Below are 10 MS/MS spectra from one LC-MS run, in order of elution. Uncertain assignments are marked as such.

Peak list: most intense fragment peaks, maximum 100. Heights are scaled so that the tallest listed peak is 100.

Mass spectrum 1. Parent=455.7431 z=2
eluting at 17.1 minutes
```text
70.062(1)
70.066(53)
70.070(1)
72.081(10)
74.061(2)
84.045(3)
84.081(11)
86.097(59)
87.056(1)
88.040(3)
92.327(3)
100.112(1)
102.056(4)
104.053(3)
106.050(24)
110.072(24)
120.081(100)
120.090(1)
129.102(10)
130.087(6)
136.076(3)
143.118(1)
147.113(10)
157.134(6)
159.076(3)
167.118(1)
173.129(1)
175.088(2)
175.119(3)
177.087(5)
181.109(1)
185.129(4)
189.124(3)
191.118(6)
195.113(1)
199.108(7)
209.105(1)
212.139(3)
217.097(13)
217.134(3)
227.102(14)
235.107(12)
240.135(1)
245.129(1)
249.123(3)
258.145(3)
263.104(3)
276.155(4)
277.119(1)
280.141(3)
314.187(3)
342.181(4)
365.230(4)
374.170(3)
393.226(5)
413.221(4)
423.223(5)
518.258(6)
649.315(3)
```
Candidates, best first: {"LAAHPPFAS": "30%"}
What each peak is:
imm F 120.081
imm L/I 86.097
imm P 70.066
y1+ 106.050
imm H 110.072
y5+ 518.258
a2+ 157.134
y2+ 177.087
b4+ 393.226
b2+ 185.129
int. PPF 342.181
int. PPFA 413.221
a4+ 365.230
y2-H2O+ 159.076
y1-H2O+ 88.040
int. AAH 280.141
int. PF-CO 217.134
int. AH-CO 181.109
int. AH 209.105
int. PP 195.113
int. PF 245.129
b2-H2O+ 167.118

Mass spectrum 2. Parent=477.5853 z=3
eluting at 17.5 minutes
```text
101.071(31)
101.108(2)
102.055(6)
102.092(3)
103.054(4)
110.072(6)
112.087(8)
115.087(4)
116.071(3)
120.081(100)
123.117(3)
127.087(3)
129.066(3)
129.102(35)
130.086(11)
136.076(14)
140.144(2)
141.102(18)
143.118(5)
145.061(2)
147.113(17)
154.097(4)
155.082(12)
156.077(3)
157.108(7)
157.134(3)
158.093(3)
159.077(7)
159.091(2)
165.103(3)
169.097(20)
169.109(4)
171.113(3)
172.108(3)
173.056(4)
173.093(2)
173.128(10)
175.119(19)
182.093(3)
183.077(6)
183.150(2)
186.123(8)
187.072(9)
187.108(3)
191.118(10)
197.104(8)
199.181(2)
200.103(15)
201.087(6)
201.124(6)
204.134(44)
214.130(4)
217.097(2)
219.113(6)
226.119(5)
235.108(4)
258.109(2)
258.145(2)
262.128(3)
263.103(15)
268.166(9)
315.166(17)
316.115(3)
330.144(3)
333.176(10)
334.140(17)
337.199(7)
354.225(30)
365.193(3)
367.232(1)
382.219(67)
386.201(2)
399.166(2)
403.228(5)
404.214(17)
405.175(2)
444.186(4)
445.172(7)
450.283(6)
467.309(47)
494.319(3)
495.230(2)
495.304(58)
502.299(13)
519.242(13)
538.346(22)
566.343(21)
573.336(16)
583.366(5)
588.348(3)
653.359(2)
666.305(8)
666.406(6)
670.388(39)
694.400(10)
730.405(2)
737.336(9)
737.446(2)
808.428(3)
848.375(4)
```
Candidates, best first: {"RGPAIAQAFDAEGK": "99%"}
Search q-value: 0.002; Residues the ladder does not order: R1-G2, P3-A4
What each peak is:
imm F 120.081
b4+ 382.219
b5+ 495.304
a5+ 467.309
y2+ 204.134
y1-H2O+ 129.102
imm Q 101.071
a4+ 354.225
a6+ 538.346
b6+ 566.343
int. PA 169.097
int. PA-CO 141.102
int. AFD 334.140
y4+ 404.214
y1+ 147.113
y3-H2O+ 315.166
int. AQ 200.103
int. FD 263.103
y5+ 519.242
int. GP 155.082
y1-NH3+ 130.086
int. AF-CO 191.118
y3+ 333.176
b7+ 694.400
int. DA 187.072
imm R-NH3 112.087
y2-H2O+ 186.123
b2-NH3+ 197.104
y6+ 666.305
int. DA-CO 159.077
int. AE-H2O 183.077
int. AE 201.087
a7+ 666.406
int. AF 219.113
imm E 102.055
int. GPA 226.119
int. FD-CO 235.108
y8-NH3+ 848.375
b2+ 214.130
y2-NH3+ 187.108
b4-NH3+ 365.193
int. DAE 316.115
int. GP-CO 127.087
int. AQ-CO 172.108
int. AE-CO 173.093
int. AEG 258.109
imm K 101.108
y4-H2O+ 386.201
int. AFDA 405.175

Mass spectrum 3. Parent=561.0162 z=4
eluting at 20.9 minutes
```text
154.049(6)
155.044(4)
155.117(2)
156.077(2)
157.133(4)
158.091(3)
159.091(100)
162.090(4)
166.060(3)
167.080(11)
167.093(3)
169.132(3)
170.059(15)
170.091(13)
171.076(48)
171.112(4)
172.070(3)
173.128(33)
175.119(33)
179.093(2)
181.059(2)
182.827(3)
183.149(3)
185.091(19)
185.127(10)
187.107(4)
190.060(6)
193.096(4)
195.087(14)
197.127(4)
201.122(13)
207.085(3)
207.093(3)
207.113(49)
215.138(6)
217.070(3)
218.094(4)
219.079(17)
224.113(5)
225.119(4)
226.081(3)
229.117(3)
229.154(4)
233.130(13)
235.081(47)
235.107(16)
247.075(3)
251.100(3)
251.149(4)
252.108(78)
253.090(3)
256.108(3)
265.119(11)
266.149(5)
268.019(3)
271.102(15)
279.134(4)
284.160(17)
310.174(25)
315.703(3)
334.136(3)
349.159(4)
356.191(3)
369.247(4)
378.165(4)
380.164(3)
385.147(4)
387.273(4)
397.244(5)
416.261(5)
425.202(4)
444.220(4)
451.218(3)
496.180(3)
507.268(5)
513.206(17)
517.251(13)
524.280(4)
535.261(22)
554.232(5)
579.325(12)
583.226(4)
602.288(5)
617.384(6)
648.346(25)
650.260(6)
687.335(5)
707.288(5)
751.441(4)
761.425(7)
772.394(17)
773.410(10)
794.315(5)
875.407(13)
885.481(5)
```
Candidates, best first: {"NHPSVIIWSLGNESGHGANHD": "99%"}
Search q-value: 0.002; Residues the ladder does not order: N1-H2, S4-V5, W8-E13, G17-A18, H20-D21
What each peak is:
imm W 159.091
b2+ 252.108
b2-NH3+ 235.081
b6+ 648.346
b5+ 535.261
y5+ 513.206
int. PSV 284.160
y2+ 271.102
b5-H2O+ 517.251
b7+ 761.425
y6+ 650.260
y8+ 794.315
a5+ 507.268
a2+ 224.113
int. PSV-H2O 266.149
y7+ 707.288
int. PSVI 397.244
y3+ 385.147
int. WSLG 444.220
b3+ 349.159
int. HGAN 380.164
y5-NH3+ 496.180
y2-H2O+ 253.090

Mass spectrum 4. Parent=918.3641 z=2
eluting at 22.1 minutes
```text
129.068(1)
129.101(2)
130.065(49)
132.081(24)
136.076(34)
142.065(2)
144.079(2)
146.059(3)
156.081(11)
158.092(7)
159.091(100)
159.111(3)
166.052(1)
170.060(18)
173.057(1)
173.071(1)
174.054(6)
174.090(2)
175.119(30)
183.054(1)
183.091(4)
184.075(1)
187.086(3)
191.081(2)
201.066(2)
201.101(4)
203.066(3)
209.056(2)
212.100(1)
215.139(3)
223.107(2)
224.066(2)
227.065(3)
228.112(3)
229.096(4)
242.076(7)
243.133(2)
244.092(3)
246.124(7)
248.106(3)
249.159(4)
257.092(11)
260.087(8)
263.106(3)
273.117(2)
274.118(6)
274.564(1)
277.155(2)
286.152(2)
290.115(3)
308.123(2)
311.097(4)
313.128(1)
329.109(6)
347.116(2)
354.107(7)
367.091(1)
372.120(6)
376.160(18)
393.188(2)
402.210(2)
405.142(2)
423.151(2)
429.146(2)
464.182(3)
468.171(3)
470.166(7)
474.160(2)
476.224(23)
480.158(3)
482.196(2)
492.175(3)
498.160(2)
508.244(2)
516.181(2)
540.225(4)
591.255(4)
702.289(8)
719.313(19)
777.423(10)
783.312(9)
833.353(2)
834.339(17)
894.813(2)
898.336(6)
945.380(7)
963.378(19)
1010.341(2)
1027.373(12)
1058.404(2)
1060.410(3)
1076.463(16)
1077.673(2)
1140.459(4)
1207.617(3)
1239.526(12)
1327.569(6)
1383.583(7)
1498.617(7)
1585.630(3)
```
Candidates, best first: {"WSDGSYLEDQDM[+15.9949]W[+31.9898]R": "90%"}
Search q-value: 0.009; Residues the ladder does not order: W1-S2, D3-Y6, Q10-D11
What each peak is:
imm W 159.091
imm Y 136.076
y1+ 175.119
y3-CH4SO+ 476.224
y7-CH4SO+ 963.378
y5-CH4SO+ 719.313
y2-NH3+ 376.160
y6-CH4SO+ 834.339
y8-CH4SO+ 1076.463
y7+ 1027.373
y9-CH4SO+ 1239.526
y5+ 783.312
int. SDG 260.087
a2+ 246.124
y11-CH4SO+ 1383.583
y1-NH3+ 158.092
int. SDG-H2O 242.076
b2+ 274.118
y6+ 898.336
y4-CH4SO+ 591.255
y8+ 1140.459
y3+ 540.225
y13-CH4SO+ 1585.630
int. GSY-H2O 290.115
y7-NH3+ 1010.341
y2+ 393.188
int. GSY 308.123
int. DGSY 423.151

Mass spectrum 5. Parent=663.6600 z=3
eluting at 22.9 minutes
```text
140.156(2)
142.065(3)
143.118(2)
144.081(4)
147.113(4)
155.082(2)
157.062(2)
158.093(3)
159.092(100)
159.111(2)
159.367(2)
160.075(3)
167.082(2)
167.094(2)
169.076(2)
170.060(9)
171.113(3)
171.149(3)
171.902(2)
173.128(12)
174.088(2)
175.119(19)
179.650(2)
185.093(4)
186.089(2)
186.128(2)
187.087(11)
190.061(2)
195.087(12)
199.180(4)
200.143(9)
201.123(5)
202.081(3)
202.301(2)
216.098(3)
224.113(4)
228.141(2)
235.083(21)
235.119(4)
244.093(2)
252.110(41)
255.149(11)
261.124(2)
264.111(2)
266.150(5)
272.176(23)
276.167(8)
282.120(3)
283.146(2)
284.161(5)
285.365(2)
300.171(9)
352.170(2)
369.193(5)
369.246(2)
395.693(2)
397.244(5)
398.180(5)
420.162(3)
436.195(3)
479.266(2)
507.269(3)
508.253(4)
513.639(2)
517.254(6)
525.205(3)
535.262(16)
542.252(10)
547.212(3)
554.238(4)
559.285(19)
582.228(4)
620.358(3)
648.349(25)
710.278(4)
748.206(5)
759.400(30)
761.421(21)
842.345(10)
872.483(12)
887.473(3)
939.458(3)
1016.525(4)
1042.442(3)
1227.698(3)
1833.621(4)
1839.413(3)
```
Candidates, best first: {"NHPSVIIWSLGNESGHGAN": "99%"}
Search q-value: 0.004; Residues the ladder does not order: N1-H2, P3-S4, S9-L10, G11-G15, G17-N19
What each peak is:
imm W 159.092
b2+ 252.110
b6+ 648.349
int. IW-CO 272.176
b7+ 761.421
b2-NH3+ 235.083
b5+ 535.262
int. GH 195.087
int. SL-CO 173.128
y9+ 842.345
int. IW 300.171
b5-H2O+ 517.254
int. PSV-H2O 266.150
int. SL 201.123
int. PSV 284.161
y4+ 398.180
int. PSVI 397.244
int. HP 235.119
a2+ 224.113
int. PS 185.093
b9-H2O+ 1016.525
int. SGH 282.120
int. LG 171.113
a5+ 507.269
y11+ 1042.442
y6-NH3+ 525.205
b4+ 436.195
int. PS-H2O 167.082
y3-NH3+ 244.093
y2-H2O+ 186.089
int. SGH-H2O 264.111
int. LG-CO 143.118
int. GH-CO 167.094
y3+ 261.124

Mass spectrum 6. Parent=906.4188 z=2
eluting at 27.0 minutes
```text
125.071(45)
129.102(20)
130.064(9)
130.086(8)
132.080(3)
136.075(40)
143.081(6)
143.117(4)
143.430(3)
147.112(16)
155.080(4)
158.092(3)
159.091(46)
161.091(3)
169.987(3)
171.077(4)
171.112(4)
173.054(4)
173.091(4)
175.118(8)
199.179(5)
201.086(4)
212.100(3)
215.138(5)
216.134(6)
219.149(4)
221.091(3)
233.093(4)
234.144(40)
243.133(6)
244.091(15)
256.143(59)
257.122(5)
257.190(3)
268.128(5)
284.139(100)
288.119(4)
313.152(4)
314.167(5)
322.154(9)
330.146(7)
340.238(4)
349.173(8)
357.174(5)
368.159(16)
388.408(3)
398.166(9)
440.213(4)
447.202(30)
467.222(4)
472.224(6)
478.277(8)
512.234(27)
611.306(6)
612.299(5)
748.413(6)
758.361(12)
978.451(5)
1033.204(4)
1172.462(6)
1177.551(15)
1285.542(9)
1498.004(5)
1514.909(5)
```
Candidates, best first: {"STPWYAQGYFVYDSK": "99%"}
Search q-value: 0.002; Residues the ladder does not order: S1-W4, A6-Q7, G8-Y9
What each peak is:
imm W 159.091
y2+ 234.144
imm Y 136.075
int. PWY 447.202
y4+ 512.234
y1-H2O+ 129.102
int. GYF 368.159
y1+ 147.112
y10+ 1177.551
y6+ 758.361
y1-NH3+ 130.086
y3+ 349.173
y2-H2O+ 216.134
b4+ 472.224
y5+ 611.306
b3-H2O+ 268.128
y8+ 978.451
int. AQG 257.122
b2-H2O+ 171.077
a2+ 161.091

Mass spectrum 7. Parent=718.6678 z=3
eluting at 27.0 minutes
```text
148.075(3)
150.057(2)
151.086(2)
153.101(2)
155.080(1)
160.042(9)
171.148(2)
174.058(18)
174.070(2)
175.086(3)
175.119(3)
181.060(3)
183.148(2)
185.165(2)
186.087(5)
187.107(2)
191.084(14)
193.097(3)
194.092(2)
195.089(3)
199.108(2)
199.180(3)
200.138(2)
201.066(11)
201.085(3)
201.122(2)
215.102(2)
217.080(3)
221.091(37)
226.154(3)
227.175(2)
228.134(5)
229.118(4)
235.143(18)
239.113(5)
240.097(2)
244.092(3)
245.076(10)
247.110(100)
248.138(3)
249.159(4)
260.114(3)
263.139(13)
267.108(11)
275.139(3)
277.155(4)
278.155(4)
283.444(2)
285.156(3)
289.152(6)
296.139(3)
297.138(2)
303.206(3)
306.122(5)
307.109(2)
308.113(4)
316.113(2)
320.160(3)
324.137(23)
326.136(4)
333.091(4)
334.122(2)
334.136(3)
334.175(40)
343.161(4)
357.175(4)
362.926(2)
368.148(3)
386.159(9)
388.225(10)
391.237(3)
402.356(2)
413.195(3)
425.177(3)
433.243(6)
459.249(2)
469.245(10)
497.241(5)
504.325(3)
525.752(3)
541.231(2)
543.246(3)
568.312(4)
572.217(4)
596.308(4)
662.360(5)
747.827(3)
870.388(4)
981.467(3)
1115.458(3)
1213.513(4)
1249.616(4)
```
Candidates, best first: {"YGLYVVDEANIETHGM[+15.9949]VPM": "60%"}
What each peak is:
y2+ 247.110
b3+ 334.175
b2+ 221.091
a4+ 469.245
int. GLYV 433.243
b4+ 497.241
int. NIE 357.175
b5+ 596.308
a5+ 568.312
int. ETHG 425.177
a2+ 193.097
y1+ 150.057
int. DEA 316.113

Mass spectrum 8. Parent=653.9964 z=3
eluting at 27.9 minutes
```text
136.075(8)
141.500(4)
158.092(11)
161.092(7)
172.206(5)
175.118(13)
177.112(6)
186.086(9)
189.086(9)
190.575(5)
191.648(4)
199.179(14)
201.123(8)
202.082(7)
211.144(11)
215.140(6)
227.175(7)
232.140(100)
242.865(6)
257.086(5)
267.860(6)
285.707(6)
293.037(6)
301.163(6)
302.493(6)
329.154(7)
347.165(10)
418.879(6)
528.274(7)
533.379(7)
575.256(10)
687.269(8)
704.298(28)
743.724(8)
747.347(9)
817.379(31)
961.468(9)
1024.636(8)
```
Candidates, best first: {"STSNILSAANALIENNN[+0.9840]GR": "90%"}
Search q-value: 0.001; Residues the ladder does not order: S1-T2, S3-L12
What each peak is:
y2+ 232.140
y7+ 817.379
y6+ 704.298
int. IL-CO 199.179
y1+ 175.118
y1-NH3+ 158.092
y3+ 347.165
y5+ 575.256
int. AN 186.086
b2+ 189.086
y6-NH3+ 687.269
int. LS 201.123
int. SN 202.082
int. IL 227.175
y3-H2O+ 329.154
a2+ 161.092

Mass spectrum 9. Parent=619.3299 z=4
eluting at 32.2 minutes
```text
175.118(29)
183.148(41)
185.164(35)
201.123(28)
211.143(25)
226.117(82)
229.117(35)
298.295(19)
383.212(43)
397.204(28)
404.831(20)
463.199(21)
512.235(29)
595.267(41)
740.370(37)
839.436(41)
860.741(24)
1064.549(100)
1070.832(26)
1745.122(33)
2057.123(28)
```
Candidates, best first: {"IVPLADDTILDLMPQVEIDAHR": "60%"}
What each peak is:
y9+ 1064.549
y3+ 383.212
y7+ 839.436
y6+ 740.370
a2+ 185.164
y1+ 175.118
int. PLADD 512.235

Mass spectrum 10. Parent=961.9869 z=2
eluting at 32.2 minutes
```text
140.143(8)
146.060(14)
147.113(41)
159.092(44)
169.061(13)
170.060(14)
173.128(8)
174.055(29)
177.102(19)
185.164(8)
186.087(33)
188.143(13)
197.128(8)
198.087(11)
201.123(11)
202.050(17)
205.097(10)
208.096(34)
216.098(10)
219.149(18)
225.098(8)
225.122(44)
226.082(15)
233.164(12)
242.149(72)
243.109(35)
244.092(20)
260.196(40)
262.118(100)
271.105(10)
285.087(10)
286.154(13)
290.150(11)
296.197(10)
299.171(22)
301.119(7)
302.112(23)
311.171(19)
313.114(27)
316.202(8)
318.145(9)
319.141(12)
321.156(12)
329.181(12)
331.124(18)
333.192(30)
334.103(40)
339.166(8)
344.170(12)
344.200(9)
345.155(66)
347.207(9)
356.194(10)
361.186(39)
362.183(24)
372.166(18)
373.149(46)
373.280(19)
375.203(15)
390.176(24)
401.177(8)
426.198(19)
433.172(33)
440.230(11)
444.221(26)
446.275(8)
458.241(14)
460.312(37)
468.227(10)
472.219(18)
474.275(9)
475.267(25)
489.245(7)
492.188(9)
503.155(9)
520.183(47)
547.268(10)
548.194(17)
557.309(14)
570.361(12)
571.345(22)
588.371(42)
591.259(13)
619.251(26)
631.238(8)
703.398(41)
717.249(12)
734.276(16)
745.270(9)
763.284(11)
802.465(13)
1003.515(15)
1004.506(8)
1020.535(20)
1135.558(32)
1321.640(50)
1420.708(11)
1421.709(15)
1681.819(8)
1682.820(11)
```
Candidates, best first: {"LQGGFVWDW[+31.9898]VDQSLIK": "90%"}
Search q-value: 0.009; Residues the ladder does not order: L1-Q2
What each peak is:
int. GGF 262.118
b2+ 242.149
y10+ 1321.640
int. WDW[+31.9898] 520.183
imm W 159.092
b2-NH3+ 225.122
y5+ 588.371
y6+ 703.398
y1+ 147.113
y2+ 260.196
int. GGFV 361.186
y4+ 460.312
int. QGG 243.109
int. DW[+31.9898]V 433.172
y9+ 1135.558
int. DQS-H2O 313.114
int. VWDW[+31.9898] 619.251
int. QGGF 390.176
y5-NH3+ 571.345
b3+ 299.171
y8+ 1020.535
y3+ 373.280
int. QSL-H2O 311.171
int. DQS 331.124
int. DW[+31.9898]VD 548.194
y11+ isotope 1421.709
y8-NH3+ 1003.515
y7+ 802.465
y5-H2O+ 570.361
int. QSL 329.181
y11+ 1420.708
y14+ isotope 1682.820
b4+ 356.194
y14+ 1681.819
b4-NH3+ 339.166

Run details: The protease used was trypsin. Fragmentation method: HCD.